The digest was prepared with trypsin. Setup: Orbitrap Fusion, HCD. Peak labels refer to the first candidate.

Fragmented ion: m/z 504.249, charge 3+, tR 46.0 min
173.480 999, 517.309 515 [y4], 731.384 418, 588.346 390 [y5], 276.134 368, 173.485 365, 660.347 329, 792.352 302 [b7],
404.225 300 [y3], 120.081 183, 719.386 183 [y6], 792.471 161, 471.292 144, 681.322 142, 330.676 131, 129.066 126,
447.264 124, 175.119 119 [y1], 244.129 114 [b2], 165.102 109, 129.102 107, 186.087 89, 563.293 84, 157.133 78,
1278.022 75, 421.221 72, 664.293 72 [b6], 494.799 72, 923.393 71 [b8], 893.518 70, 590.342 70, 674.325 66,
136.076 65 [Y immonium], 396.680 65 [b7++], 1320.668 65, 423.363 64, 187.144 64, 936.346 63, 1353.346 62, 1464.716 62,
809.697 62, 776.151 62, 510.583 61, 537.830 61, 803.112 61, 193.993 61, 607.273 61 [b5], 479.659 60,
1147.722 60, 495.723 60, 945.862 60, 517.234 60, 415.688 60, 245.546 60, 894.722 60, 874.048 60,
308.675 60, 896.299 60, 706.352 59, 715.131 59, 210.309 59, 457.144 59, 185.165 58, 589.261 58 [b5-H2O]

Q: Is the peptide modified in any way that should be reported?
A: Negative.

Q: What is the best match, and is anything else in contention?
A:
1. KDYEAGQMALTQR: confident, 99%

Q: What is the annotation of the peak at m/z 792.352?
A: Assignment for m/z 792.352: b7, i.e. the first 7 residues (KDYEAGQ), charge 1+.

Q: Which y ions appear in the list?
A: y1, y3, y4, y5 and y6.

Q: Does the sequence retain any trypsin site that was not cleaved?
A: 1 left uncut: after K1.

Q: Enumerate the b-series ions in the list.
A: b2, b5, b6, b7 and b8.